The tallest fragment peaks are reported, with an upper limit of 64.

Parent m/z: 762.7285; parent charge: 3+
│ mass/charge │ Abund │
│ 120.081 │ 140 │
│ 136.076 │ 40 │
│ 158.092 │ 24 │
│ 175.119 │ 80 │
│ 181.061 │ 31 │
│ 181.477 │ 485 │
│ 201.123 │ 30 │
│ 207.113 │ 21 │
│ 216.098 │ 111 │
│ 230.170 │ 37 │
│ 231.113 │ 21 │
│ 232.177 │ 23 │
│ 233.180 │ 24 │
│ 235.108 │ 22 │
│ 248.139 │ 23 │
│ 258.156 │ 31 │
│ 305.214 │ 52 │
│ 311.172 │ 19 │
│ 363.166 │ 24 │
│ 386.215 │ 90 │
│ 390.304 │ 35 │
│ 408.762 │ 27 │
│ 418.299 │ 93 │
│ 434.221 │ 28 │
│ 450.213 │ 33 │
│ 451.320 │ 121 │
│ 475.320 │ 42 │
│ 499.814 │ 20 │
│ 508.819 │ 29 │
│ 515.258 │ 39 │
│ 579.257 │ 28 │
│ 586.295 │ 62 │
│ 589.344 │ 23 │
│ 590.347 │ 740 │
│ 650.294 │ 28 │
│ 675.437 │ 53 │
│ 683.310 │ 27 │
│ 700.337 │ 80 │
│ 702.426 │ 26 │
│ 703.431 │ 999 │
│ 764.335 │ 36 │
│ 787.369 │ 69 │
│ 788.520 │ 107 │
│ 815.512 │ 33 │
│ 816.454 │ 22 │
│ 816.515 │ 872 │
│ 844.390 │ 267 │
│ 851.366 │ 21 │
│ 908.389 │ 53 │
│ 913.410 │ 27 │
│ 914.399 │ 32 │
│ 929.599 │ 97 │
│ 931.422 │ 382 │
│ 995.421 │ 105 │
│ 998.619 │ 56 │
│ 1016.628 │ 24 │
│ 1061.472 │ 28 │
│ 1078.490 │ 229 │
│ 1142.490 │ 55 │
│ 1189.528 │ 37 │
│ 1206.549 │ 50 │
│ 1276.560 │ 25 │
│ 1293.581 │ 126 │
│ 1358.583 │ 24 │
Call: [+304.2071]-LGDLLISQFSGSNAEQM[+15.9949]R
Assignment confidence: 99%
Other candidates: none found
Explained intensity: 81% | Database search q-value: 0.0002 | Protein's organism: Mus musculus | Precursor neutral mass: 2285.164 Da | Stretches of unproven order: Q16-M17
Fragment assignments:
y1: 175.119
y3: 450.213
y4: 579.257
y5: 650.294
y6: 764.335
y7: 851.366
y8: 908.389
y9: 995.421
y10: 1142.490
b1: 418.299
b2: 475.320
b3: 590.347
b4: 703.431
b5: 816.515
b6: 929.599
b7: 1016.628
y1-NH3: 158.092
y2-CH4SO: 258.156
y3-CH4SO: 386.215
y4-CH4SO: 515.258
y5-CH4SO: 586.295
y6-CH4SO: 700.337
y7-CH4SO: 787.369
y8-CH4SO: 844.390
y9-CH4SO: 931.422
y10-CH4SO: 1078.490
y11-CH4SO: 1206.549
y12-CH4SO: 1293.581
b7-H2O: 998.619
a1: 390.304
a4: 675.437
a5: 788.520
internal-IS: 201.123
internal-FS-CO: 207.113
internal-SQ: 216.098
internal-FS: 235.108
internal-SQF: 363.166
immonium F: 120.081
tag ion: 305.214

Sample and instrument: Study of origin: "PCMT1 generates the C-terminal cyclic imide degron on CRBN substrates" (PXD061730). Species listed for the study: Homo sapiens and Mus musculus. Sample details: run type: fraction series; material: hippocampus; tmt channels: wild type and Crbn knockout mice (4 each); fraction: 4. Proteolytic enzyme: trypsin. Note that the data were acquired on Orbitrap Eclipse with HCD fragmentation.